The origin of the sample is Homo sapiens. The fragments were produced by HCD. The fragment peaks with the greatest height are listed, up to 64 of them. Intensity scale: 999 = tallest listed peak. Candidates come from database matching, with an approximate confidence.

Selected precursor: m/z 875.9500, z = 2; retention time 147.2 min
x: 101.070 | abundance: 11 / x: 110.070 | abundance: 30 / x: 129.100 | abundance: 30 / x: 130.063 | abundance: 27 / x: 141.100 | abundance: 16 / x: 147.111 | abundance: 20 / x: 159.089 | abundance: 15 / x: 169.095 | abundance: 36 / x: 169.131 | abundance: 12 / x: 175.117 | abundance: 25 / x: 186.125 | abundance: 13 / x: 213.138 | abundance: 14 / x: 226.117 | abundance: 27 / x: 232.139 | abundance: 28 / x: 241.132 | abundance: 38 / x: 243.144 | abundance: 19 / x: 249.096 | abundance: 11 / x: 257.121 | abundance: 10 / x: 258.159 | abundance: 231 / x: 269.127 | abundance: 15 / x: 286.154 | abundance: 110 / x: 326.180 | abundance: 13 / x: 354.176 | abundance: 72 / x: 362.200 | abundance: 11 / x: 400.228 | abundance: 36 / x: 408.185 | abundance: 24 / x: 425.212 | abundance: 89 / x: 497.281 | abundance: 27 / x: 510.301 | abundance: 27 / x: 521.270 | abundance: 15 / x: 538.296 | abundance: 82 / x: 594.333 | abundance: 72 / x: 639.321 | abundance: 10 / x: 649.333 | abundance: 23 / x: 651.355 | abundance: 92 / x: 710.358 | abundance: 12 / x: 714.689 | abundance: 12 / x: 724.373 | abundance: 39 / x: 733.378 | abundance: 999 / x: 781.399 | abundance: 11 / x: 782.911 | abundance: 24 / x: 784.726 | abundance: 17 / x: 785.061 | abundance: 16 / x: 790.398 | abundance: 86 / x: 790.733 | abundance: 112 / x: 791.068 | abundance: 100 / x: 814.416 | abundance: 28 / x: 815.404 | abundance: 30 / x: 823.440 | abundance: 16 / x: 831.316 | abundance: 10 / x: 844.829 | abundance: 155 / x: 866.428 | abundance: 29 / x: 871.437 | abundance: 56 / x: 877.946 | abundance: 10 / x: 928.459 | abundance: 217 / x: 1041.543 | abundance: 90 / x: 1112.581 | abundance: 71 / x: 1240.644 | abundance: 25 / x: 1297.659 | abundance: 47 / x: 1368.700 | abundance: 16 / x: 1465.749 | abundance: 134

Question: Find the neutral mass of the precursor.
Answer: With 1.00728 as the proton mass, (m/z − 1.00728) × 2 = 1749.885 Da.

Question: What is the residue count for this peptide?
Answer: A total of 18 residues.

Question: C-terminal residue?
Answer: Arginine, written R.

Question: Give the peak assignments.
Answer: y1 +R 175.12, y2 +G 232.14, y4 +PA 400.23, y5 +P 497.28, y6 +P 594.33, y7 +G 651.36, y8 +Y 814.42, y9 +G 871.44, y10 +G 928.46, y11 +I 1041.54, y11 2+ 521.27, y12 +A 1112.58, y13 +Q 1240.64, y14 +G 1297.66, y14 2+ 649.33, y15 +A 1368.70, y16 +P 1465.75, y16 2+ 733.38, y17 2+ +V 782.91, b2 +WV 286.15, b6 639.32, b7 +A 710.36, b8 +I 823.44, a2 258.16, int(PA-CO) 141.10, int(PA) 169.10, int(PAG) 226.12, int(AGQ) 257.12, int(PAGQ) 354.18, int(PAGQA) 425.21, int(PAGQAI) 538.30, Imm-Q 101.07, Imm-W 159.09

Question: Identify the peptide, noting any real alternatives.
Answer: WVPAGQAIGGYGPPPAGR
Probability correct: 99%

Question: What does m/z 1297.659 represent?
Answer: The annotation at m/z 1297.659 is y14, which stands for the last 14 residues (GQAIGGYGPPPAGR), charge 1+.

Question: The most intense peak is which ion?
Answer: mz=733.378; ion=y16 2+; description=the last 16 residues (PAGQAIGGYGPPPAGR), charge 2+

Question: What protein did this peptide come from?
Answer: DAZ-associated protein 1 (DAZAP1, Q96EP5), residues 236 to 253.